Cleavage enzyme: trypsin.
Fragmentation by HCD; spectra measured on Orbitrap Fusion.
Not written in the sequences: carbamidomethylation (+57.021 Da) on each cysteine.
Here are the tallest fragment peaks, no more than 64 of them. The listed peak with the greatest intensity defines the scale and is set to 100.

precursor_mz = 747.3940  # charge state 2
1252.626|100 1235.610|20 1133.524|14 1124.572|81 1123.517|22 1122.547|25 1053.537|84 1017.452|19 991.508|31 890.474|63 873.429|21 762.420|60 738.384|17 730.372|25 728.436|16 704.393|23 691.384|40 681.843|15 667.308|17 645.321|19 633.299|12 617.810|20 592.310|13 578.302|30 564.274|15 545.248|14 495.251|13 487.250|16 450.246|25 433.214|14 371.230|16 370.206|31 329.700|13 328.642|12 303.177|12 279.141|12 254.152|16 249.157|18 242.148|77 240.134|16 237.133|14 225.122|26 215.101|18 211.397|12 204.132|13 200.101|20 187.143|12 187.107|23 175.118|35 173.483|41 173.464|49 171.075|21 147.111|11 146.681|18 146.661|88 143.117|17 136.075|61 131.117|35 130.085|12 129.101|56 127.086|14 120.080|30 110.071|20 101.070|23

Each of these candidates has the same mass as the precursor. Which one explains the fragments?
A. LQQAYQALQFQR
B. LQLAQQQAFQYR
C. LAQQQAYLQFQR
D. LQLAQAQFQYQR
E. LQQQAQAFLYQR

Candidate A.

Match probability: 0.99
Peaks accounted for:
- 101.070: immonium Q
- 120.080: immonium F
- 136.075: immonium Y
- 175.118: y1
- 200.101: int. QA
- 225.122: b2-17
- 242.148: b2
- 303.177: y2
- 370.206: b3
- 433.214: y3-17
- 450.246: y3
- 578.302: y4
- 691.384: y5
- 738.384: precursor-18^2
- 762.420: y6
- 890.474: y7
- 1053.537: y8
- 1124.572: y9
- 1235.610: y10-17
- 1252.626: y10